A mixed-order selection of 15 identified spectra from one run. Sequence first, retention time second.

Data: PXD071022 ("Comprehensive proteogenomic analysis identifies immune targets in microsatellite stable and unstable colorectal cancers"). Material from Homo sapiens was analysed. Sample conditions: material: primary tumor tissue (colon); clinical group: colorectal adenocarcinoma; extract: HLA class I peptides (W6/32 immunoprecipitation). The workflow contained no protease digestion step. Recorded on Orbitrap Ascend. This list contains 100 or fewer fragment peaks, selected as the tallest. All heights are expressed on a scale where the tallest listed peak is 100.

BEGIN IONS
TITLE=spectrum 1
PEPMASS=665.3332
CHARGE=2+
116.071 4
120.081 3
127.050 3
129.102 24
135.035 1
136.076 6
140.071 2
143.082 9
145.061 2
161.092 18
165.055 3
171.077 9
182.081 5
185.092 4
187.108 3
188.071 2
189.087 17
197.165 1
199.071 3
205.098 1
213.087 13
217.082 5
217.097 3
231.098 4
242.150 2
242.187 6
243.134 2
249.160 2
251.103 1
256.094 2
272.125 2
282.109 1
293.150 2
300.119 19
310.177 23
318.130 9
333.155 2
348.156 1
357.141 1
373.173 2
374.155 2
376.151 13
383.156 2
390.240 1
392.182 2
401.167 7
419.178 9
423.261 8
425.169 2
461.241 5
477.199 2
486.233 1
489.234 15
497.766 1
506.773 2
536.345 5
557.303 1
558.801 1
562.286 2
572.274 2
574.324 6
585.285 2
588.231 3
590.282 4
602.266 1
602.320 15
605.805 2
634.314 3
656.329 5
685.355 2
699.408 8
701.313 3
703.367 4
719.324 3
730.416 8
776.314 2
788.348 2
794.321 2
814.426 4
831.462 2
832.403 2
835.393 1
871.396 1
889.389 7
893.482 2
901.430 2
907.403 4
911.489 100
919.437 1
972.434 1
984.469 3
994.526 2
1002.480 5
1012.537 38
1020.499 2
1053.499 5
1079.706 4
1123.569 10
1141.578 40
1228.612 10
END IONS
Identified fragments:
y7+: 911.489
y9+: 1141.578
y8+: 1012.537
y2+: 310.177
b3-H2O+: 300.119
a2+: 161.092
b2+: 189.087
PDYLL internal: 602.320
PDYL internal: 489.234
PDY internal: 376.151
PD internal: 213.087
y10+: 1228.612
y9-H2O+: 1123.569
b2-H2O+: 171.077
b4+: 419.178
b3+: 318.130
PDYLLK internal: 730.416
y5+: 699.408
y3+: 423.261
b4-H2O+: 401.167
b8-H2O+: 889.389
imm. Y: 136.076
LK internal: 242.187
b9-H2O+: 1002.480
y1+: 182.081
p-H2O++: 656.329
y4+: 536.345
SE internal: 217.082
PD-CO internal: 185.092
ET internal: 231.098
b8+: 907.403
SE-H2O internal: 199.071
y2-NH3+: 293.150
b7-H2O+: 776.314
TPDY internal: 477.199
y7-H2O+: 893.482
y8++: 506.773
b9+: 1020.499
y9-H2O++: 562.286
DYL internal: 392.182
y10-H2O++: 605.805
b7+: 794.321
y8-H2O+: 994.526
y8-H2O++: 497.766
YLL internal: 390.240
Candidates, best first:
1) TSETPDYLLKY (prob. 99%)
Retention time: 79.8 min

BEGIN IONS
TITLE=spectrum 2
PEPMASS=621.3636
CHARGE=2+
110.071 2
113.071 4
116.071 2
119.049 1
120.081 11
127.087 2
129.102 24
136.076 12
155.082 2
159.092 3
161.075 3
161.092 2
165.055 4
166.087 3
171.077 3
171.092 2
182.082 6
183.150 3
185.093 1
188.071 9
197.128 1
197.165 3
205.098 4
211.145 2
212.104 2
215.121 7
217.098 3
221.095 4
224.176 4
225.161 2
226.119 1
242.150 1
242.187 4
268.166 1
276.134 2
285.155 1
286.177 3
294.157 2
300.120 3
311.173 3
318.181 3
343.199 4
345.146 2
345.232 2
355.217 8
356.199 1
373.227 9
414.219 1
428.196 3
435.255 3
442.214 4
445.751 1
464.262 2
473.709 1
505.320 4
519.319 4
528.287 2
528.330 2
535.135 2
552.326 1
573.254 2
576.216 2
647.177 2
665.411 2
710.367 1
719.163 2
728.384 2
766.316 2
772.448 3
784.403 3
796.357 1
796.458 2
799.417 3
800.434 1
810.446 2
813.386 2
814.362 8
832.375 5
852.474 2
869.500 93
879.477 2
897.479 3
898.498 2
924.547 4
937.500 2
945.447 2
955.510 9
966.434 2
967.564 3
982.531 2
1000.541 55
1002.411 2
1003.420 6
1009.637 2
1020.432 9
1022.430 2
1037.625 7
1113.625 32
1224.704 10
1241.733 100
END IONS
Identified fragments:
y7+: 869.500
y8+: 1000.541
y9+: 1113.625
b3+: 373.227
b3-H2O+: 355.217
b9+: 1037.625
b2-H2O+: 224.176
b9++: 519.319
b8+: 924.547
b2+: 242.187
y1+: 205.098
y7++: 435.255
imm. W: 159.092
y6+: 772.448
y2+: 318.181
PGRIQL internal: 665.411
b2-NH3+: 225.161
y7-NH3+: 852.474
a9+: 1009.637
a3+: 345.232
b3-NH3+: 356.199
PGRIQ internal: 552.326
Candidates, best first:
1) KLMPGRIQLW (prob. 99%)
Retention time: 88.9 min

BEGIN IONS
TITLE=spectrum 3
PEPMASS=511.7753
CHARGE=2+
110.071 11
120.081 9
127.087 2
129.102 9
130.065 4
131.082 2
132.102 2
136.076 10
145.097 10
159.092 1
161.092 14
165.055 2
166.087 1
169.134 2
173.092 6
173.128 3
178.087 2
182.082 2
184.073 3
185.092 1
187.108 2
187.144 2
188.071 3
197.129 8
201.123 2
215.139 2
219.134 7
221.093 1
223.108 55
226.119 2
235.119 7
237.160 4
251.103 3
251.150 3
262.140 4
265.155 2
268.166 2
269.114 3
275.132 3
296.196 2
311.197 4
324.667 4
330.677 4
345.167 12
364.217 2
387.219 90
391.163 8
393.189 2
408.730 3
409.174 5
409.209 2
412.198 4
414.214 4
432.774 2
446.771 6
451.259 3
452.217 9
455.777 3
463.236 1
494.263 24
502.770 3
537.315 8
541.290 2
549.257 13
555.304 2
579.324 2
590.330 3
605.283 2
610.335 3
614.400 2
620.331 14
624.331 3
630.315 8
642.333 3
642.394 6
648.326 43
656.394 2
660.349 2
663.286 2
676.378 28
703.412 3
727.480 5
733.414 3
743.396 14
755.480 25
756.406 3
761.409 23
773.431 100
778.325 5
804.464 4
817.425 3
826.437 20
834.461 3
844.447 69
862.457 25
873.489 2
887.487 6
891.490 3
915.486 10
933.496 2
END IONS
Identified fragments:
b7-H2O+: 844.447
b5+: 648.326
b7+: 862.457
b6+: 761.409
b6-H2O+: 743.396
a5+: 620.331
y2+: 161.092
b4+: 549.257
b3-H2O+: 345.167
imm. H: 110.071
b8-H2O+: 915.486
b5-H2O+: 630.315
b2+: 235.119
y3+: 262.140
b5++: 324.667
QWV internal: 414.214
PQW internal: 412.198
b4++: 275.132
a7+: 834.461
a6+: 733.414
p-H2O++: 502.770
b8+: 933.496
imm. W: 159.092
Candidates, best first:
1) HPQWVLTAA (prob. 99%)
Retention time: 72.5 min

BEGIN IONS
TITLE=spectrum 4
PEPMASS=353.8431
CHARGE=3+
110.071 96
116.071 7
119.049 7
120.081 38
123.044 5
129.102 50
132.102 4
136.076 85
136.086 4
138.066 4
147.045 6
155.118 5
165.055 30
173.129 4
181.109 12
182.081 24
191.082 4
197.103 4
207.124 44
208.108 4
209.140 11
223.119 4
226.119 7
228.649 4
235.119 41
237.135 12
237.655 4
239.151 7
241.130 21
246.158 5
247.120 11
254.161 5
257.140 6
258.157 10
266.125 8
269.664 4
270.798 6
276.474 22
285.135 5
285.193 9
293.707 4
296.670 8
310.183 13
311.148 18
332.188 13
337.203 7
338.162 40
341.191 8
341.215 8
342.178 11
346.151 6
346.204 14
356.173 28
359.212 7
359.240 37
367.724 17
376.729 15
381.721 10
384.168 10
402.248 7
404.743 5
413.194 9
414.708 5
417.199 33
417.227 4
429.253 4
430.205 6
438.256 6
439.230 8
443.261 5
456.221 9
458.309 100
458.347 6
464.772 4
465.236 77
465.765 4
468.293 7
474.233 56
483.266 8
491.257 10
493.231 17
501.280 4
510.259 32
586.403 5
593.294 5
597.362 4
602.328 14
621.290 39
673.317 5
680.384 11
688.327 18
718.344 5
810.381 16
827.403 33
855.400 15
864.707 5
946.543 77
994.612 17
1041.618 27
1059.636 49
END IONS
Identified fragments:
imm. H: 110.071
a4+: 465.236
b3-H2O+: 338.162
b5+: 621.290
imm. F: 120.081
a7+: 827.403
b3+: 356.173
b5++: 311.148
b4+: 493.231
b7+: 855.400
a2+: 181.109
b4++: 247.120
y3+: 342.178
FHQ internal: 413.194
y4+: 439.230
a5+: 593.294
b6+: 718.344
Candidates, best first:
1) HAFHQPHVS (prob. 95%)
Retention time: 20.7 min

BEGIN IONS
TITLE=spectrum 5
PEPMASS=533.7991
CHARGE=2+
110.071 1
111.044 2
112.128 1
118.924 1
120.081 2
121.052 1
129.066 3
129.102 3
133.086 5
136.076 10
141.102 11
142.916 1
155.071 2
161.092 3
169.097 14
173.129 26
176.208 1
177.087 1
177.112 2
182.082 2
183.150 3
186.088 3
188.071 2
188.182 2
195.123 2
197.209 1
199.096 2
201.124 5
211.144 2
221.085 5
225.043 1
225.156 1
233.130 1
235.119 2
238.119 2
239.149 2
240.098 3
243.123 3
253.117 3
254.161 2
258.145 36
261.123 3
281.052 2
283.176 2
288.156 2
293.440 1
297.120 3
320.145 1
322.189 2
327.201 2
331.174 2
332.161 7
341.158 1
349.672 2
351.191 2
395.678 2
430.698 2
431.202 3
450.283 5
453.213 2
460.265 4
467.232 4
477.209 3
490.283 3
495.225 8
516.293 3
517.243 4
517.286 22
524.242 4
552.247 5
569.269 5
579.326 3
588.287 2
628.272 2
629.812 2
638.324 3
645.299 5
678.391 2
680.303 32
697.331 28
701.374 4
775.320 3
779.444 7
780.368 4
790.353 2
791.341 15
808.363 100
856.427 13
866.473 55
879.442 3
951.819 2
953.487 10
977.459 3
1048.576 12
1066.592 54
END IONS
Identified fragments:
y7+: 866.473
p+: 1066.592
a2+: 173.129
y6+: 779.444
b2+: 201.124
y3+: 450.283
y4+: 579.326
y8++: 490.283
y5+: 678.391
y2+: 322.189
b3+: 288.156
imm. F: 120.081
Candidates, best first:
1) SISTVEKRF (prob. 99%)
Retention time: 43.7 min

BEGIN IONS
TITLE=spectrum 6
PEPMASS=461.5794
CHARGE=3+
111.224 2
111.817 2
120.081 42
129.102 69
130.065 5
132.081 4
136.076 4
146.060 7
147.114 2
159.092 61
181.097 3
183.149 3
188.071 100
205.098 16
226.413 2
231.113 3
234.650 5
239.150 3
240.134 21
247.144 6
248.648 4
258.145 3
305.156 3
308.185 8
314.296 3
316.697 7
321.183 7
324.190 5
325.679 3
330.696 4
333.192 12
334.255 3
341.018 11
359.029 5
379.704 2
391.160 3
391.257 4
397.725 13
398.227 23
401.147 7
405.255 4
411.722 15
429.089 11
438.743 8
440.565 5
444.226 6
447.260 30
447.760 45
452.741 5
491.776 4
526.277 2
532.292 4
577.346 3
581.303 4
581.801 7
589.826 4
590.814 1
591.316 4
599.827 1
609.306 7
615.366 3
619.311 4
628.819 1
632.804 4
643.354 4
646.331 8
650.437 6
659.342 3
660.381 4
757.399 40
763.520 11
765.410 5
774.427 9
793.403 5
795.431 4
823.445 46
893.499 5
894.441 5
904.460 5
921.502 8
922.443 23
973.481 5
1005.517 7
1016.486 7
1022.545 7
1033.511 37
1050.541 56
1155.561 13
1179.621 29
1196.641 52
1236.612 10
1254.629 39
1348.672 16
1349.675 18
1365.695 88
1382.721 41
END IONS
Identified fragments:
imm. W: 159.092
b8+: 1050.541
imm. F: 120.081
p+: 1382.721
b6-NH3+: 757.399
y9+: 1254.629
b8-NH3+: 1033.511
y1+: 205.098
y8+: 1155.561
y2+: 333.192
y9-H2O+: 1236.612
b6+: 774.427
b7+: 921.502
y4+: 609.306
a8+: 1022.545
y3-H2O+: 444.226
b7-NH3++: 452.741
a7+: 893.499
b5++: 330.696
b5-NH3+: 643.354
VREF internal: 532.292
b9++: 589.826
b5+: 660.381
b9-NH3++: 581.303
b4-NH3++: 248.648
y4++: 305.156
EFN internal: 391.160
Candidates, best first:
1) KVREFNFEKW (prob. 99%)
Retention time: 72.0 min

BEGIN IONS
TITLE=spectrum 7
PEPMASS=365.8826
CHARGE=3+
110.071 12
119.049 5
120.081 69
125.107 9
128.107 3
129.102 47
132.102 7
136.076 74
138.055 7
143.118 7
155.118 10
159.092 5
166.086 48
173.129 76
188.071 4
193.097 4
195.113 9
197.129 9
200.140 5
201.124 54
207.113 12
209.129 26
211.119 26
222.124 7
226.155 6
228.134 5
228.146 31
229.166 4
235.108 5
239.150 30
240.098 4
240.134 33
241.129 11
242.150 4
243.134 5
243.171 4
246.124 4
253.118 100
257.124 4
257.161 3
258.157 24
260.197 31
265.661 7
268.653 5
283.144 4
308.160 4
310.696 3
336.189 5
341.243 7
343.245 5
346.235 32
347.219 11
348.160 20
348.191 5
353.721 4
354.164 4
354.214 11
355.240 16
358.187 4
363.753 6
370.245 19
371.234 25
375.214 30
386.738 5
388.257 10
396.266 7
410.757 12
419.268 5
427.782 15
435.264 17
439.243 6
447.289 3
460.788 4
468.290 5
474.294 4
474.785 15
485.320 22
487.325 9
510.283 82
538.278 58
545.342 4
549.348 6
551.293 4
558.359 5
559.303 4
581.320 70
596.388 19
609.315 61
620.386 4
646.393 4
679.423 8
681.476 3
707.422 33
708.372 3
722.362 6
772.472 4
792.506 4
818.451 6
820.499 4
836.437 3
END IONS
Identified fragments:
a4+: 510.283
imm. Y: 136.076
a5+: 581.320
imm. F: 120.081
b5+: 609.315
b4+: 538.278
b2+: 228.146
y2+: 260.197
b3+: 375.214
b2-NH3+: 211.119
y3-H2O+: 370.245
a3+: 347.219
y3+: 388.257
y4+: 487.325
y1+: 132.102
y5+: 558.359
b3-NH3+: 358.187
y2-NH3+: 243.171
b7+: 836.437
Candidates, best first:
1) ARFYAVQKL (prob. 99%)
Retention time: 56.7 min

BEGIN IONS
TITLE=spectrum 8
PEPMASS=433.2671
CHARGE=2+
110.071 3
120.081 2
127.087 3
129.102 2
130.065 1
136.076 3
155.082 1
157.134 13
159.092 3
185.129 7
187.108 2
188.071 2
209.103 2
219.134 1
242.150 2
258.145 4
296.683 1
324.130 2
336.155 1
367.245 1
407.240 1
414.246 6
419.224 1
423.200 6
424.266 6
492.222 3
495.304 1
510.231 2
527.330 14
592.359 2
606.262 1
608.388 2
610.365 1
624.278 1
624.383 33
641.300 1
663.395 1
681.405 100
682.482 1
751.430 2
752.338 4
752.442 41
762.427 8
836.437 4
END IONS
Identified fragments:
y7+: 681.405
y8+: 752.442
y6+: 624.383
y5+: 527.330
a2+: 157.134
b2+: 185.129
y4+: 414.246
p-H2O++: 424.266
y3+: 258.145
GP-CO internal: 127.087
b3+: 242.150
b6+: 608.388
GP internal: 155.082
PLR internal: 367.245
Candidates, best first:
1) LAGPLRPAA (prob. 99%)
Retention time: 41.7 min

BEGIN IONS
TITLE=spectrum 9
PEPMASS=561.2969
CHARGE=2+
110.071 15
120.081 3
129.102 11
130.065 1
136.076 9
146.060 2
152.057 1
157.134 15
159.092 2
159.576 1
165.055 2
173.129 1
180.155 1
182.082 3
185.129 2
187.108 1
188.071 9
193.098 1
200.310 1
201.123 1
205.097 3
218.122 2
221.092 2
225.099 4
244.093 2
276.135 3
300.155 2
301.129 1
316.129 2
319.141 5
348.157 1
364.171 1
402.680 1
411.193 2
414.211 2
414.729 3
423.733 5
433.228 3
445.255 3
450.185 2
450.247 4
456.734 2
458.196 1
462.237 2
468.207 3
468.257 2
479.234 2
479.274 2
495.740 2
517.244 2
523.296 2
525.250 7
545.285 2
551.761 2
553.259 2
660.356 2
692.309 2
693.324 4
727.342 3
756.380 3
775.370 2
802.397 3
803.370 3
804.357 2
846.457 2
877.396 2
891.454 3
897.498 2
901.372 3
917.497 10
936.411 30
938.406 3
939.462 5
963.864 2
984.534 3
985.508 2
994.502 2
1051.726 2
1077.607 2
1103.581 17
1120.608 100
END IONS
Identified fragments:
imm. H: 110.071
b9+: 917.497
b8++: 423.733
b2+: 225.099
b9-H2O++: 450.247
y2+: 276.135
y1+: 205.097
b8-H2O++: 414.729
y9+: 984.534
imm. W: 159.092
b8+: 846.457
y8+: 897.498
b6+: 660.356
y5++: 300.155
y4+: 462.237
b5+: 523.296
Candidates, best first:
1) HSAKVHSVAW (prob. 99%)
Retention time: 34.0 min

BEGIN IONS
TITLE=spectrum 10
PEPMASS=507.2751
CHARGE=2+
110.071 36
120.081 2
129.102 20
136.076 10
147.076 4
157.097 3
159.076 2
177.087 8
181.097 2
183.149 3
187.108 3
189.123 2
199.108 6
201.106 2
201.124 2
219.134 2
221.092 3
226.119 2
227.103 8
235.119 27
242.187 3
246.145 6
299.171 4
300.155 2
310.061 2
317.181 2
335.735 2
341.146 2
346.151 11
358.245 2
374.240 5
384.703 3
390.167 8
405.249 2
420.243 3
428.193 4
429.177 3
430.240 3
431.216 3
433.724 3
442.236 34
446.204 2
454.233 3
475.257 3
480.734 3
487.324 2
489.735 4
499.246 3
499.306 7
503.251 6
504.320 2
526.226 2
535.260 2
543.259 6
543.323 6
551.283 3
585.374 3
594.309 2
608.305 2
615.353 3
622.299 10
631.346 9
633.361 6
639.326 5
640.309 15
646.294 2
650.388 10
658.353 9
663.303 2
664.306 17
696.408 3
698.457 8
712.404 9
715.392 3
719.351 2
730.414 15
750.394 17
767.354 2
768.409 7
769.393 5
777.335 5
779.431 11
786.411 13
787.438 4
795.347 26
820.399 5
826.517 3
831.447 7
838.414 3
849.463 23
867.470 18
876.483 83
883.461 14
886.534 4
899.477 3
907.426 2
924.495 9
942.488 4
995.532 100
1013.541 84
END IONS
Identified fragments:
p+: 1013.541
y8+: 876.483
imm. H: 110.071
b2+: 235.119
b7-H2O+: 849.463
b7+: 867.470
b6-H2O+: 750.394
b5+: 640.309
PEYLKV internal: 730.414
b3-H2O+: 346.151
y7+: 779.431
y6+: 650.388
imm. Y: 136.076
b5-H2O+: 622.299
PEYLK internal: 631.346
b8+: 924.495
PEY internal: 390.167
b6+: 768.409
PEYL internal: 503.251
y6-NH3+: 633.361
y3+: 246.145
y4+: 374.240
y2+: 147.076
b6++: 384.703
b8-NH3++: 454.233
YLK internal: 405.249
y5+: 487.324
YLKV internal: 504.320
y6-NH3++: 317.181
Candidates, best first:
1) HPEYLKVGA (prob. 99%)
Likely also present: KTKQVIQGL (2+), giving y2+ 189.123, b3+ 358.245, b5+ 585.374, b6+ 698.457, b7+ 826.517, y8+ 886.534
Retention time: 41.0 min

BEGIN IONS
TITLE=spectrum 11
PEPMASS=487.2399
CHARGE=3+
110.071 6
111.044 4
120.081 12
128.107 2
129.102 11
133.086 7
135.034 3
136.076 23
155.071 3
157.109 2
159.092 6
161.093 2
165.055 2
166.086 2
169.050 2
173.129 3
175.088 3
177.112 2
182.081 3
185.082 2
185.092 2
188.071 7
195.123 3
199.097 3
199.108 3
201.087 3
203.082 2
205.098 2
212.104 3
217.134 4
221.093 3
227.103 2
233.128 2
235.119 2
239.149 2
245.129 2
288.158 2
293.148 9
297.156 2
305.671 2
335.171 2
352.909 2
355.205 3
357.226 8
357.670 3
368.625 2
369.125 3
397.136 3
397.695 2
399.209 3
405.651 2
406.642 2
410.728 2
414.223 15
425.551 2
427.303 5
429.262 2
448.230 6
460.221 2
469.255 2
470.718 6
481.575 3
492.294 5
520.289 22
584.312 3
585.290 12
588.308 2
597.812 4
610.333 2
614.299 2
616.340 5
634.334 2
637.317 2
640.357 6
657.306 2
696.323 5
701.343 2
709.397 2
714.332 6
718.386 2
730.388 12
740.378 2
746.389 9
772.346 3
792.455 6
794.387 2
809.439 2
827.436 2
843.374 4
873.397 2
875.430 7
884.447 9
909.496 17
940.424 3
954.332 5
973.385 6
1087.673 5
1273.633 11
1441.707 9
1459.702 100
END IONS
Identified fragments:
p+: 1459.702
imm. Y: 136.076
b4+: 520.289
y4+: 585.290
b6+: 746.389
y4++: 293.148
b3+: 357.226
b7+: 875.430
imm. H: 110.071
y3+: 448.230
y5+: 714.332
imm. W: 159.092
y7++: 470.718
y5-H2O+: 696.323
a4+: 492.294
y6+: 843.374
y7+: 940.424
y5++: 357.670
y1+: 205.098
a6+: 718.386
Candidates, best first:
1) RTVYPEEHSRW (prob. 99%)
Retention time: 40.7 min

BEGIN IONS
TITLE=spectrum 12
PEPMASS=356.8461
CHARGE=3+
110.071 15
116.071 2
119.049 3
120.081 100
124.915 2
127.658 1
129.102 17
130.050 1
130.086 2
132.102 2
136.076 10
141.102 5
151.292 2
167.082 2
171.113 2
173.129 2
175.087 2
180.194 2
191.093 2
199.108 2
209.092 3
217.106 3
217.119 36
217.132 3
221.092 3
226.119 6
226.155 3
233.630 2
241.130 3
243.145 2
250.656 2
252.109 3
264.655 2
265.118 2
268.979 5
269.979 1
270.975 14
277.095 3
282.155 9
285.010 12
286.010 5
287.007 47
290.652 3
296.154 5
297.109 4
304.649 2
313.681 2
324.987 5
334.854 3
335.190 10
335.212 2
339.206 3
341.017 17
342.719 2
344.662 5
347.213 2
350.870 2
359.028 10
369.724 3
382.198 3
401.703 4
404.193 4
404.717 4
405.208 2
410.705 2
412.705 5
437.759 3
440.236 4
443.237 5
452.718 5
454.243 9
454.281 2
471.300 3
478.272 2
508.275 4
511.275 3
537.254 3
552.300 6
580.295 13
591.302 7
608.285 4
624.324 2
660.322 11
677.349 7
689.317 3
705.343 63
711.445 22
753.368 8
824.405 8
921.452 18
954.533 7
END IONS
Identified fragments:
imm. F: 120.081
PAERHN internal: 705.343
y2+: 217.119
y8+: 921.452
imm. H: 110.071
PAER internal: 454.243
y6+: 753.368
y7+: 824.405
PAERH internal: 591.302
y8-NH3++: 452.718
y7++: 412.705
y7-NH3++: 404.193
a2+: 217.132
ERHN internal: 537.254
y5+: 624.324
y2-H2O+: 199.108
Candidates, best first:
1) FPAERHNPT (prob. 98%)
Retention time: 20.9 min

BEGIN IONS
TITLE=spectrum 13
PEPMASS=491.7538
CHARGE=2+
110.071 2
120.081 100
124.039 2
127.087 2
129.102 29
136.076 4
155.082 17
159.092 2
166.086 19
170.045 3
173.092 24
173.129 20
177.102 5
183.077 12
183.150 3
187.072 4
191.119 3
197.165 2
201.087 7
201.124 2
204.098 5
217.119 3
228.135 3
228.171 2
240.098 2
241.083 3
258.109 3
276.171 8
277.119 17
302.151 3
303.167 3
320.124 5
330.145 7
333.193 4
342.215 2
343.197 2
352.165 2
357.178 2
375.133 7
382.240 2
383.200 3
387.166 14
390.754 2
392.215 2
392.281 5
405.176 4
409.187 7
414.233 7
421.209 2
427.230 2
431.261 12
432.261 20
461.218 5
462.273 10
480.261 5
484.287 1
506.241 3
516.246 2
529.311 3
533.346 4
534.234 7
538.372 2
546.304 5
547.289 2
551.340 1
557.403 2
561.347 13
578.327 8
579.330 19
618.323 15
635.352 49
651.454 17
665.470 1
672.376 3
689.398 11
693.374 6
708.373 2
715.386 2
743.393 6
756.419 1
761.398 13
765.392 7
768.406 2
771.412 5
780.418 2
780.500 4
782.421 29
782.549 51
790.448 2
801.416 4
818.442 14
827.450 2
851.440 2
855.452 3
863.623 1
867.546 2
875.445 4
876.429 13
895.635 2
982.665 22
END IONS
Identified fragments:
imm. F: 120.081
y6+: 635.352
y7+: 782.421
a2+: 173.092
GFKV internal: 432.261
y6-NH3+: 618.323
b4-H2O+: 387.166
b8-NH3+: 876.429
b7-H2O+: 761.398
b2-H2O+: 183.077
y4+: 431.261
FK internal: 276.171
y5+: 578.327
y7-NH3+: 765.392
b5-H2O+: 534.234
b2+: 201.087
y4-NH3+: 414.233
b3-H2O+: 330.145
y2+: 204.098
FGFK internal: 480.261
GFK internal: 333.193
y2-NH3+: 187.072
b4+: 405.176
b8-H2O+: 875.445
y7-NH3++: 383.200
y3+: 303.167
KV internal: 228.171
FGF internal: 352.165
y8++: 427.230
KVN internal: 342.215
Candidates, best first:
1) EAFGFKVNA (prob. 99%)
Retention time: 71.8 min

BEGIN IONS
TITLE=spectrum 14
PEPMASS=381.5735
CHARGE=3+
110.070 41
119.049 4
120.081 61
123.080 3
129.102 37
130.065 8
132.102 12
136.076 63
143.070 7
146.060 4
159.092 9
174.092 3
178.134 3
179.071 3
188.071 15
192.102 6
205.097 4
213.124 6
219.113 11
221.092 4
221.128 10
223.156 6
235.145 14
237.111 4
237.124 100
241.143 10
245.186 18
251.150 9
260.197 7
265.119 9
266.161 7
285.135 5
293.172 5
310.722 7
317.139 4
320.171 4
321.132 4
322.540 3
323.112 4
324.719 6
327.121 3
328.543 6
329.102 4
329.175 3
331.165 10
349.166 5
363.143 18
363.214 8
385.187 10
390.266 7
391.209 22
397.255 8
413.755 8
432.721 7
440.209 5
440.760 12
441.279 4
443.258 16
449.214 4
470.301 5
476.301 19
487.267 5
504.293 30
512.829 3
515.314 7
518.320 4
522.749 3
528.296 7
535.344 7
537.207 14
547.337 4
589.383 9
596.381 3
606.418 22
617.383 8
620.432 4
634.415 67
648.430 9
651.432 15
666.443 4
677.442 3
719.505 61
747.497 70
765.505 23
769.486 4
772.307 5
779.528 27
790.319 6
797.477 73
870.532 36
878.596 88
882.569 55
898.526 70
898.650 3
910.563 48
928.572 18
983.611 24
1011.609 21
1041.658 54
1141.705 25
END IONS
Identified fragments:
a2+: 237.124
y7+: 878.596
b7+: 898.526
imm. Y: 136.076
y8+: 1041.658
imm. H: 110.070
a7+: 870.532
y6+: 779.528
a8+: 983.611
b8+: 1011.609
y2+: 245.186
y5+: 651.432
b7-H2O++: 440.760
y1+: 132.102
b2+: 265.119
y6++: 390.266
KRLH internal: 535.344
YVKR internal: 547.337
Candidates, best first:
1) TYVKRLHLL (prob. 99%)
Likely also present: RYALIMHKL (3+), giving y2+ 260.197, b2+ 320.171, b3+ 391.209, y3+ 397.255, b4+ 504.293, y4+ 528.296, b5+ 617.383
Retention time: 57.5 min

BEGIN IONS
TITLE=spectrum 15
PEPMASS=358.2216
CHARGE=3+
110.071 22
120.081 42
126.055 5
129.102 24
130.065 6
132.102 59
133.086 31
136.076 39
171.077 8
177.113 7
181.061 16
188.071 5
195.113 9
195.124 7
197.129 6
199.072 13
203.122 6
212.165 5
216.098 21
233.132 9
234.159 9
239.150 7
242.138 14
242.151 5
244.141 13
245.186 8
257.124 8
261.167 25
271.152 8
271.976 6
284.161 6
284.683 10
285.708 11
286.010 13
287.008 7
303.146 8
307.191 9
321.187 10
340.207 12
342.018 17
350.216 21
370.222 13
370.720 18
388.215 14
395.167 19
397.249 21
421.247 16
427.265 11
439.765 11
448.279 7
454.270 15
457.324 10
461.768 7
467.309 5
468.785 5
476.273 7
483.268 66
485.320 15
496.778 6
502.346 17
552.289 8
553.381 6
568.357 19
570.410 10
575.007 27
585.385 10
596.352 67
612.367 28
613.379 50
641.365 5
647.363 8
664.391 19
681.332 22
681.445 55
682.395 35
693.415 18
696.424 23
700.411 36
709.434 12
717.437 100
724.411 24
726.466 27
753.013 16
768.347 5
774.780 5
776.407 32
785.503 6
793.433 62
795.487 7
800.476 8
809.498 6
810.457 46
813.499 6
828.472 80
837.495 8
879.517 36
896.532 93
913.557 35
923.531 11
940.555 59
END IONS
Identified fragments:
b7+: 828.472
b5-NH3+: 596.352
y1+: 132.102
b5+: 613.379
b7-H2O+: 810.457
b6+: 700.411
b6-H2O+: 682.395
b4+: 485.320
b2+: 244.141
a4+: 457.324
a5+: 585.385
b4-H2O++: 234.159
b5++: 307.191
a7+: 800.476
y2+: 245.186
b4-H2O+: 467.309
Candidates, best first:
1) RSKLQSQLL (prob. 99%)
Retention time: 44.6 min